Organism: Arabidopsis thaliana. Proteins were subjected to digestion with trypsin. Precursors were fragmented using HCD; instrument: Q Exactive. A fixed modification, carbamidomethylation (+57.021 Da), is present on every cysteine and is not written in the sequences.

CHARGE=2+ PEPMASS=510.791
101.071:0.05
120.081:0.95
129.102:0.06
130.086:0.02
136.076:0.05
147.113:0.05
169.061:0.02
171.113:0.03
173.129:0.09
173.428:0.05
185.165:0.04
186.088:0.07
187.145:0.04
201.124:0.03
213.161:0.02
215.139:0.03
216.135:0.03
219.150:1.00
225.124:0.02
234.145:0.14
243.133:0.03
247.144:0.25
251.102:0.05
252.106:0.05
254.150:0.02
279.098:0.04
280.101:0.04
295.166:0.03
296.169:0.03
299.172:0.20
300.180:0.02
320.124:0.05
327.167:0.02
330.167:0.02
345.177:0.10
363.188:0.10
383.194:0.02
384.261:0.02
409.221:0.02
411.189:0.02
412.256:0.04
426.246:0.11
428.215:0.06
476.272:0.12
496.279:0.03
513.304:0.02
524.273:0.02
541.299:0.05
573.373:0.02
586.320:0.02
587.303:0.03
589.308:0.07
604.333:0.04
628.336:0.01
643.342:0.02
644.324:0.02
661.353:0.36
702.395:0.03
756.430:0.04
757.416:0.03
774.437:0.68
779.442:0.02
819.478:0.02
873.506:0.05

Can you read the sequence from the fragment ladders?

The precursor appears at m/z 510.791 with charge 2+; its neutral mass is 1019.567 Da.

y series, C-terminal residue first, counted from water plus a proton (19.018):
y1 147.113: +128.095 = K
y2 234.145: +87.032 = S
y3 363.188: +129.043 = E
y4 476.272: +113.084 = L/I
y5 604.333: +128.061 = Q
y6 661.353: +57.020 = G
y7 774.437: +113.084 = L/I
y8 873.506: +99.069 = V
Between the last y ion and the whole peptide (MH+): 147.07 = F

With a calculated mass of 1019.565 Da, FVLGQLESK is the matched peptide. Caveat: nothing in these steps tells L from I.

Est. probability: 99%
Peak assignments: 101.07 -> imm Q; 120.08 -> imm F; 129.10 -> y1-H2O; 130.09 -> y1-NH3; 147.11 -> y1; 171.11 -> int LG; 185.17 -> int VL-CO; 186.09 -> int GQ; 213.16 -> int VL; 215.14 -> int LE-CO; 216.14 -> y2-H2O; 219.15 -> a2; 225.12 -> int LE-H2O; 234.15 -> y2; 243.13 -> int LE; 247.14 -> b2; 299.17 -> int LGQ; 330.17 -> int LES; 345.18 -> y3-H2O; 363.19 -> y3; 412.26 -> int LGQL; 428.22 -> int GQLE; 476.27 -> y4; 586.32 -> y5-H2O; 587.30 -> y5-NH3; 604.33 -> y5; 643.34 -> y6-H2O; 644.32 -> y6-NH3; 661.35 -> y6; 756.43 -> y7-H2O; 757.42 -> y7-NH3; 774.44 -> y7; 873.51 -> y8